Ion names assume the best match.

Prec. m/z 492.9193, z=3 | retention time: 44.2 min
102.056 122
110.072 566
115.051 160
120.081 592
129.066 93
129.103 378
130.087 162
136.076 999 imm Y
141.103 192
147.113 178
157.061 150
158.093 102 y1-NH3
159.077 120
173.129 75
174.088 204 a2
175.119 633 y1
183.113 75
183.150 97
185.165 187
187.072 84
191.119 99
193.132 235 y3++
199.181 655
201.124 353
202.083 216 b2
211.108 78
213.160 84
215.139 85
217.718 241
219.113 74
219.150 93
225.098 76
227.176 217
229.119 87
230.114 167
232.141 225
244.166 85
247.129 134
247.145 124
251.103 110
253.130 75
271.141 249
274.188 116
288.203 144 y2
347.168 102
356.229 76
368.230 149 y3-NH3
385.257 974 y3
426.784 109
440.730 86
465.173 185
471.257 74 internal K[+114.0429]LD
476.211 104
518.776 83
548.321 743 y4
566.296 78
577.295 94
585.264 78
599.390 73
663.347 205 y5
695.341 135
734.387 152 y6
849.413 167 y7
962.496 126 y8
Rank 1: NSAK[+114.0429]LDADYPLR
How sure: almost certain
Chemical formula: C63H101N19O22 | Calculated monoisotopic mass: 1475.7369 Da | Precursor error: -0.5 ppm | Matched intensity: 39% | Bonds covered: 9 of 11 | Source protein: Density-regulated protein (DENR, O43583) | Location: 19-30 | Taxon: Homo sapiens | Observed mass: 1475.736 Da | Order taken from the database: N1-S2, A3-K4

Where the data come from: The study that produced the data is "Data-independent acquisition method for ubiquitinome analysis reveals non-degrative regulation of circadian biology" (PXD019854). Organism: Homo sapiens. Conditions of this sample: strain: U2OS; material: cells; treatment: MG132 (proteasome inhibitor); dose: 10 µM; time: 4 h; medium: DMEM with 10% fetal bovine serum; extract: diGly (K-ε-GG) antibody enrichment; fraction: pool P2. Peptides were generated by digestion with trypsin. For these measurements the instrument was Q Exactive and fragmentation was done by HCD.